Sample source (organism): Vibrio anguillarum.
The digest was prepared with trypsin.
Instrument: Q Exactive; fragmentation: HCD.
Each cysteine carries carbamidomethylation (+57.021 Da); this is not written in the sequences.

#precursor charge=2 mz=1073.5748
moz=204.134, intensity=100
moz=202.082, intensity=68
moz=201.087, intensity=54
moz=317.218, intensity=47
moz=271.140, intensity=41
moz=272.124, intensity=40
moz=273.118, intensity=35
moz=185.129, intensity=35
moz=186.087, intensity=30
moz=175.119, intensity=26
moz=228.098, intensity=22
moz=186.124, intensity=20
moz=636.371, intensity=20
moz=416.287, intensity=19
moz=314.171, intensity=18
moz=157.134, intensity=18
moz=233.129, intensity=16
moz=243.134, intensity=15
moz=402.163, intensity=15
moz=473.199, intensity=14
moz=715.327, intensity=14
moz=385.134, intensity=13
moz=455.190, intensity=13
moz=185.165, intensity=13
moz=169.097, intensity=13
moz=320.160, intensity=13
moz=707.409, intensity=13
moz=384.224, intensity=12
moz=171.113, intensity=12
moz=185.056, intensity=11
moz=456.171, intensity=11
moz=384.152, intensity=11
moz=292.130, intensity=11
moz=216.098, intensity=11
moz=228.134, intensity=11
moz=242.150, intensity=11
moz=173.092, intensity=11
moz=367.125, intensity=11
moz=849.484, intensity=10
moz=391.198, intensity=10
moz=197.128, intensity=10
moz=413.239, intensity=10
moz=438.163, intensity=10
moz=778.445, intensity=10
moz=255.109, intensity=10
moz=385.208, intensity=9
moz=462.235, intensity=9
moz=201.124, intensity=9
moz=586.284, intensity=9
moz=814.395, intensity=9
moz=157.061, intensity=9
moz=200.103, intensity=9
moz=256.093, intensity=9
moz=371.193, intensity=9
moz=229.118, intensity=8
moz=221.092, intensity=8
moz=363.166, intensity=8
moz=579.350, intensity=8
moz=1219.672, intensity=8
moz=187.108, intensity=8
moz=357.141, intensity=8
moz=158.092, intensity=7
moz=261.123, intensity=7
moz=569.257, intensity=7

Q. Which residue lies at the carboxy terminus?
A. Lysine (K).

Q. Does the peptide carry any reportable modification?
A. No, none to report.

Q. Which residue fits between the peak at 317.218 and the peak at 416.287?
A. The residue mass of valine (V) is 99.068, which matches the gap of 99.069.

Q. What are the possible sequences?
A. SNAEALEVIAEAVAAAGYVLGK
Assignment confidence: 99%

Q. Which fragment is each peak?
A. internal AL-28 at 157.134 | internal NA-28 at 158.092 | internal AV at 171.113 | internal AE-28 at 173.092 | b2-17 at 185.056 | internal AL at 185.129 | internal NA at 186.087 | y2-18 at 186.124 | y2-17 at 187.108 | internal AAG at 200.103 | internal AE at 201.087 | internal EV-28 at 201.124 | b2 at 202.082 | y2 at 204.134 | internal GY at 221.092 | internal EV at 229.118 | internal AVA at 242.150 | internal LE at 243.134 | b3-18 at 255.109 | b3-17 at 256.093 | internal AAAG at 271.140 | internal AEA at 272.124 | b3 at 273.118 | internal AGY at 292.130 | internal EAL at 314.171 | y3 at 317.218 | internal GYV at 320.160 | internal AAGY at 363.166 | internal AEAV at 371.193 | b4-18 at 384.152 | b4-17 at 385.134 | internal AEAL at 385.208 | internal AGYV at 391.198 | b4 at 402.163 | internal ALEV at 413.239 | y4 at 416.287 | b5-18 at 455.190 | b5-17 at 456.171 | b5 at 473.199 | b6-17 at 569.257 | y5 at 579.350 | b6 at 586.284 | y6 at 636.371 | y7 at 707.409 | b7 at 715.327 | y8 at 778.445 | b8 at 814.395 | y9 at 849.484 | y13 at 1219.672